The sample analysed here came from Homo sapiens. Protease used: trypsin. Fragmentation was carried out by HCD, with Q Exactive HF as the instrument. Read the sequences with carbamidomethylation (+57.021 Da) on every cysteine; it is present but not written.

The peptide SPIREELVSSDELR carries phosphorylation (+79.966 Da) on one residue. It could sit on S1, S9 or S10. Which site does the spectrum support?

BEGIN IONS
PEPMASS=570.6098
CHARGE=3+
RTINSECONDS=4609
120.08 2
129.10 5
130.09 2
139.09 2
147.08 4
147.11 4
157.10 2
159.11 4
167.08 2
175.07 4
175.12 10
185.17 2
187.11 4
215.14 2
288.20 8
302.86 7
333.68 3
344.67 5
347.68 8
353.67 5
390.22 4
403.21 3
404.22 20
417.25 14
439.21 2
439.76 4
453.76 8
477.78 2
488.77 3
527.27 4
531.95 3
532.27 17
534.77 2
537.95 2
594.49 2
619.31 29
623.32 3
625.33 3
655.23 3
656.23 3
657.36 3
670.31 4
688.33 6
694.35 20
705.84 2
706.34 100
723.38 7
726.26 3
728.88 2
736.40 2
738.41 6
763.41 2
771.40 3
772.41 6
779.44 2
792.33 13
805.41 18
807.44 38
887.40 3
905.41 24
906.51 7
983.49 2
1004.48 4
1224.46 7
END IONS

Placement on S1 fits y6+ at 706.34, y7+ at 805.41 and b7+ at 905.41; placement on S9 does not. A fit to y5+ at 619.31, y6+ at 706.34 and b7+ at 905.41 is obtained with S1 and not with S10. So it is S1: S[Phospho]PIREELVSSDELR.

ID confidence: 0.99
Peak labels: y1+ (175.12); y2+ (288.20); y3+ (417.25); y4+ (532.27); y5+ (619.31); y6+ (706.34); y6++ (353.67); y7+ (805.41); y7++ (403.21); y12++ (723.38); b6+ (792.33); b7+ (905.41); b8+ (1004.48); y6-H2O+ (688.33); y6-H2O++ (344.67); b2-H3PO4+ (167.08); b6-H3PO4+ (694.35); b6-H3PO4++ (347.68); b7-H3PO4+ (807.44); b7-H2O+ (887.40); b7-H3PO4++ (404.22); b8-H3PO4+ (906.51); b8-H3PO4++ (453.76); precursor-H3PO4+++ (537.95); int. SS-CO (147.08); int. VS-CO (159.11); int. SS (175.07); int. VS (187.11); int. PIREE (625.33); int. PIREEL (738.41)